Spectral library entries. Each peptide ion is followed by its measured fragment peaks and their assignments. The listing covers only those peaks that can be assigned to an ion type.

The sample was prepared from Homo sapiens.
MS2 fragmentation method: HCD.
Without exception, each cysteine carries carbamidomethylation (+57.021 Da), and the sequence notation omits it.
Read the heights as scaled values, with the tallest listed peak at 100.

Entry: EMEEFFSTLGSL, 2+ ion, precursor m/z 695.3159
117.0658:7% (GS-28 internal) / 120.0813:48% (immonium F) / 132.1022:100% (y1) / 145.0611:44% (GS internal) / 187.1448:13% (TL-28 internal) / 201.1233:42% (y2-18) / 215.1396:16% (TL internal) / 219.1341:87% (y2) / 233.0952:26% (a2) / 241.0817:45% (EE-18 internal)
243.0801:54% (b2-18) / 258.1450:69% (y3-18) / 259.0920:68% (EE internal) / 261.0899:27% (b2) / 276.1559:59% (y3) / 277.1196:24% (EF internal) / 359.1941:25% (STLG internal) / 371.2292:41% (y4-18) / 372.1230:42% (b3-18) / 388.1499:20% (EEF-18 internal)
389.2394:36% (y4) / 390.1318:23% (b3) / 406.1615:30% (EEF internal) / 472.2775:14% (y5-18) / 490.2914:22% (y5) / 501.1654:65% (b4-18) / 519.1804:13% (b4) / 537.2042:7% (MEEF internal) / 559.3087:43% (y6-18) / 577.3212:51% (y6)
648.2330:35% (b5-18) / 666.2448:21% (b5) / 706.3850:22% (y7-18) / 724.3910:15% (y7) / 795.3051:16% (b6-18) / 813.3135:19% (b6) / 853.4417:13% (y8-18) / 882.3451:7% (b7-18) / 983.3771:6% (b8-18)
Match confidence: confident, 99%

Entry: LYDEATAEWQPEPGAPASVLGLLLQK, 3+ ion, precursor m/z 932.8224
136.0762:6% (immonium Y) / 147.1133:5% (y1) / 155.0821:17% (PG internal) / 159.0923:17% (immonium W) / 169.0979:7% (AP internal) / 198.1243:6% (QP-28 internal) / 199.1085:16% (PE-28 internal) / 226.1194:34% (QP internal) / 227.1033:43% (PE internal) / 238.1196:5% (PAS-18 internal)
249.1607:10% (a2) / 256.1302:6% (PAS internal) / 258.1457:5% (y2-17) / 275.1723:10% (y2) / 315.1460:18% (WQ internal) / 316.1151:8% (DEA internal) / 355.1612:8% (QPE internal) / 381.1793:7% (PEPG internal) / 388.2572:13% (y3) / 392.1834:6% (b3)
394.2109:7% (PGAPA internal) / 452.2164:19% (QPEP internal) / 468.2861:5% (PASVL internal) / 479.1781:6% (YDEA internal) / 501.3411:12% (y4) / 521.2247:6% (b4) / 569.8656:35% (y11(2+)) / 592.2632:9% (b5) / 605.3825:5% (y12(2+)) / 671.4473:33% (y6)
675.2977:9% (b6-18) / 682.4213:100% (y14(2+)) / 746.3377:12% (b7-18) / 764.3494:12% (b7) / 784.5312:29% (y7) / 795.4708:25% (y16(2+)) / 850.4949:10% (y17-18(2+)) / 875.3784:12% (b8-18) / 883.6006:10% (y8) / 893.3919:23% (b8)
970.6334:19% (y9) / 1041.6726:9% (y10) / 1061.4604:7% (b9-18) / 1079.4728:18% (b9) / 1138.7239:95% (y11) / 1189.5188:9% (b10-18) / 1207.5305:30% (b10) / 1266.7878:7% (y13) / 1363.8374:67% (y14) / 1433.6362:7% (b12)
1589.9369:22% (y16)
Match confidence: confident, 99%